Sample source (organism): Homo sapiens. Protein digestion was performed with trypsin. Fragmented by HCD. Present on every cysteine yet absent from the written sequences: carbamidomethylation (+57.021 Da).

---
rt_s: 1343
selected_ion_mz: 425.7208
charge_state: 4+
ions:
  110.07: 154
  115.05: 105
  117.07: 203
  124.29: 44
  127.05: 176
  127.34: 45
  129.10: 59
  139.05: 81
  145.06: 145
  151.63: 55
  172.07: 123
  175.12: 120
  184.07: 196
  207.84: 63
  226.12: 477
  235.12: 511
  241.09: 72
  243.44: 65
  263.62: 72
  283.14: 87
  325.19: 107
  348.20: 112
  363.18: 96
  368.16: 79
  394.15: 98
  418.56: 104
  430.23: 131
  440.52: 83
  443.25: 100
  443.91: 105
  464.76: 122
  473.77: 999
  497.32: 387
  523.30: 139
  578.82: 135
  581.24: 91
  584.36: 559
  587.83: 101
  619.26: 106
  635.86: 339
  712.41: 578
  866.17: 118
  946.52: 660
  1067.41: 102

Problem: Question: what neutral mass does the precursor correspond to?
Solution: The expression (m/z − 1.00728) × 4 evaluates to 1698.854 Da.

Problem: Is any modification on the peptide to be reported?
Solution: Modifications to report: none.

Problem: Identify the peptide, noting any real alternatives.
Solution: GSGGGGGPQVPHQSPPKR (almost certain, 99%)

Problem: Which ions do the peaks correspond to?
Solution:
473.77	y_8^2+
946.52	y_8
712.41	y_6
584.36	y_5
235.12	internal PH
226.12	internal PQ
497.32	y_4
635.86	y_11^2+
117.07	a_2
184.07	b_3-H2O
127.05	b_2-H2O
110.07	imm H
145.06	b_2
523.30	y_9^2+
578.82	y_10-NH3^2+
172.07	internal GGG
464.76	y_8-H2O^2+
175.12	y_1
348.20	y_6-NH3^2+
325.19	internal PQV
115.05	internal GG
443.25	y_12^3+
363.18	internal PHQ
283.14	internal GPQ
241.09	b_4-H2O

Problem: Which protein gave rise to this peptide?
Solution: Protein FAM53C (FAM53C, Q9NYF3), residues 149 to 166.

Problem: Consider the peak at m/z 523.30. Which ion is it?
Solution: m/z 523.30 = y_9^2+; the last 9 residues (VPHQSPPKR), charge 2+.

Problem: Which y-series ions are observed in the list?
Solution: y1, y4, y5, y6, y8, y9, y11 and y12.